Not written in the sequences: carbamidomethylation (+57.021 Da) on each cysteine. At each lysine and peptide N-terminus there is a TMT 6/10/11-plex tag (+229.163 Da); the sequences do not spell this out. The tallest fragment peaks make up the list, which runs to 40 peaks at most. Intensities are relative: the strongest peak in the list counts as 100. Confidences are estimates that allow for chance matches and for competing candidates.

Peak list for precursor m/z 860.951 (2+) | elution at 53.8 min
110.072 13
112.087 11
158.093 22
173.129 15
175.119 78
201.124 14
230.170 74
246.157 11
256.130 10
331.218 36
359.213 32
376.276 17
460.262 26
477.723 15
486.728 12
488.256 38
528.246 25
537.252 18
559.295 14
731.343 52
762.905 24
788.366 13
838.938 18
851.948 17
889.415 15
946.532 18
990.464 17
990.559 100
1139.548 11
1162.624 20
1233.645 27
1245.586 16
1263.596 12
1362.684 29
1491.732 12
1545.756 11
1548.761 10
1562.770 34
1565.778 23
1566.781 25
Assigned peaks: 990.559: y10, 175.119: y1, 230.170: whole tag, 731.343: b5, 488.256: b2, 331.218: a1, 359.213: b1, 1233.645: y13, 460.262: a2, 158.093: y1-NH3, 990.464: b8, 851.948: precursor-H2O²⁺, 1245.586: b11-H2O, 173.129: int(TV-CO), 889.415: b7, 559.295: b3, 201.124: int(TV), 788.366: b6, 1263.596: b11, 246.157: y2, 112.087: imm(R-NH3)
Proposed peptide: EEAGDGTTTATVLAR 99%
Formula: C68[13C]4H122N19[15N]O28
Monoisotopic mass: 1719.8842 Da
Intensity explained: 65%
Cleavages seen: 10 of 14
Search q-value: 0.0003

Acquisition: Taxonomy: Drosophila melanogaster. Experimental condition: extract: iPOND streptavidin pull-down of EdU-labelled nascent chromatin; multiplexed conditions: EdU pulse and thymidine chase replicates. enzyme=trypsin. Fragmentation | HCD.